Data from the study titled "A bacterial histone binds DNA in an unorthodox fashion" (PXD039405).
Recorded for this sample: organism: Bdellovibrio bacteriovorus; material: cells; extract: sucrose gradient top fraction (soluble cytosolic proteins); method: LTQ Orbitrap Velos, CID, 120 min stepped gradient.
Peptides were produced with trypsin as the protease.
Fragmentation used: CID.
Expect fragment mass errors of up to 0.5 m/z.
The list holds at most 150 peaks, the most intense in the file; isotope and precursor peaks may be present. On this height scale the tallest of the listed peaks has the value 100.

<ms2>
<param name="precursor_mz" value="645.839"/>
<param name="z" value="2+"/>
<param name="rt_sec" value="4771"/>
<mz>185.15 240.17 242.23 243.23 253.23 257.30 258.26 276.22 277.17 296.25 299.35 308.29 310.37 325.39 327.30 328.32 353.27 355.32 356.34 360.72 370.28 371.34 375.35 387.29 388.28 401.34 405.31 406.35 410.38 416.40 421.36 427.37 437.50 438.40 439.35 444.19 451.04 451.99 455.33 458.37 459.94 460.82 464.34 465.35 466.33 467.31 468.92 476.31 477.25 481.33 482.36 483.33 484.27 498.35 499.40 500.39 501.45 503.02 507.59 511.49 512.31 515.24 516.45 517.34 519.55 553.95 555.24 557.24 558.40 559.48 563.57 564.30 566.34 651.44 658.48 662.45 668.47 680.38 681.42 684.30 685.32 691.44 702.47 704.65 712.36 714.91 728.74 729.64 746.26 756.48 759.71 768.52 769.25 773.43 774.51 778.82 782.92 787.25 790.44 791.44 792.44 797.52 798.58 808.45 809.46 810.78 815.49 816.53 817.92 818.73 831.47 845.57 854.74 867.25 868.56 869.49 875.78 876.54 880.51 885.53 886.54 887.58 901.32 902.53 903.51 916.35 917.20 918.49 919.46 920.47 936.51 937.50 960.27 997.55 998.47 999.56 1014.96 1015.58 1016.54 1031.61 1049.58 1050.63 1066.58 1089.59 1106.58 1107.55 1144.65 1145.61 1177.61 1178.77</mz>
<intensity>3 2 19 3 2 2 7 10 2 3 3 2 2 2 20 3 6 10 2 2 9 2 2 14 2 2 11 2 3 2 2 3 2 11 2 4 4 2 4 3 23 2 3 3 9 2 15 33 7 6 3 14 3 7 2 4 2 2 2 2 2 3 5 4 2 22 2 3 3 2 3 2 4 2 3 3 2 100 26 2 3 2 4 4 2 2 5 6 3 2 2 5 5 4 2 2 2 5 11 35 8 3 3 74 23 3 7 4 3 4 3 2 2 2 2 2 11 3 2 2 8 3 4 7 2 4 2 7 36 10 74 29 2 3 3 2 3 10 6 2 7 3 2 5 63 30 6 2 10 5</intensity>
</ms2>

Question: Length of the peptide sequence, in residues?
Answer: Length: 12 residues.

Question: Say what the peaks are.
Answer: 276.22 [y2 +EK] | 405.31 [y3 +E] | 476.31 [y4 +A] | 680.38 [y6 +GF] | 808.45 [y7 +Q] | 936.51 [y8 +Q] | 468.92 [y8^2+] | 1049.58 [y9 +L] | 1106.58 [y10 +G] | 553.95 [y10^2+] | 1177.61 [y11 +A] | 185.15 [b2 +IA] | 242.23 [b3 +G] | 355.32 [b4 +L] | 483.33 [b5 +Q] | 668.47 [b7 +QG] | 815.49 [b8 +F] | 886.54 [b9 +A] | 1015.58 [b10 +E] | 1144.65 [b11 +E] | 387.29 [y3-H2O] | 662.45 [y6-H2O] | 790.44 [y7-H2O] | 791.44 [y7-NH3] | 918.49 [y8-H2O] | 919.46 [y8-NH3] | 459.94 [y8-H2O^2+] | 1031.61 [y9-H2O] | 1089.59 [y10-NH3] | 466.33 [b5-NH3] | 797.52 [b8-H2O] | 868.56 [b9-H2O] | 997.55 [b10-H2O] | 327.30 [a4] | 455.33 [a5] | 356.34 [b4 isotope] | 406.35 [y3 isotope] | 467.31 [b5-NH3 isotope] | 477.25 [y4 isotope] | 484.27 [b5 isotope] | 681.42 [y6 isotope] | 792.44 [y7-NH3 isotope] | 809.46 [y7 isotope] | 816.53 [b8 isotope] | 887.58 [b9 isotope] | 920.47 [y8-NH3 isotope] | 937.50 [y8 isotope] | 1016.54 [b10 isotope] | 1050.63 [y9 isotope] | 1107.55 [y10 isotope] | 1145.61 [b11 isotope] | 1178.77 [y11 isotope]

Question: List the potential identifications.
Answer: IAGLQQGFAEEK
P(correct): 99%
Could also be: none

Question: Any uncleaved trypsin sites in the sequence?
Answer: No missed sites.

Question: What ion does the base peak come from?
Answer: Assignment for m/z 680.38: y6, i.e. the last 6 residues (GFAEEK), charge 1+.

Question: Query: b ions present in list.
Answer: b2, b3, b4, b5, b7, b8, b9, b10 and b11.